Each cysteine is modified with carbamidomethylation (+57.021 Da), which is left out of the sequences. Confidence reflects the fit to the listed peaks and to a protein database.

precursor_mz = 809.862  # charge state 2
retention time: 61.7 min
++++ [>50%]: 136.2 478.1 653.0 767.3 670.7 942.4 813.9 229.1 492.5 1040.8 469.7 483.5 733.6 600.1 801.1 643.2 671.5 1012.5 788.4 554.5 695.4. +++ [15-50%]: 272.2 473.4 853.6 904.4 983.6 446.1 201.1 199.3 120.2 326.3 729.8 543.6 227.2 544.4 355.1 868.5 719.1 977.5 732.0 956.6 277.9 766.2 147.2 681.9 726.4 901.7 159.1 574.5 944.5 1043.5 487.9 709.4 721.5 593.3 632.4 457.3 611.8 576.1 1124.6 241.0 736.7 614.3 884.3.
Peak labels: y2 at 227.2, y3 at 326.3, y5 at 574.5, y9 at 977.5, b2 at 229.1, b4 at 457.3, a2 at 201.1, precursor-H2O++ at 801.1, immonium F at 120.2
Candidates:
  LDVENADGACFTVHA | 0.99
PTMs: only the fixed ones
Bond coverage: 6 of 14
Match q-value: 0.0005
Measured neutral mass: 1617.709 Da
Residues whose order the peaks leave open: L1-D2, V3-E4, N5-A6, D7-C10, F11-T12, H14-A15

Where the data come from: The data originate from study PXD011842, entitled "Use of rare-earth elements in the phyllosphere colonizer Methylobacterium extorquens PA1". Material from Methylorubrum extorquens PA1 was analysed. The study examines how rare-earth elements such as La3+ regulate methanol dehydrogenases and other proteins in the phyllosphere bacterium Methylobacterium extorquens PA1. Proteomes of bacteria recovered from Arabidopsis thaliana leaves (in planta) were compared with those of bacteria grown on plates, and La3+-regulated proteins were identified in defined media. Experimental condition: strain: PA1; material: bacterial cells. The protein sample was treated with trypsin for digestion. Precursors were fragmented using HCD; instrument: Orbitrap Fusion. The fragment scans are low resolution (about ±0.5 m/z).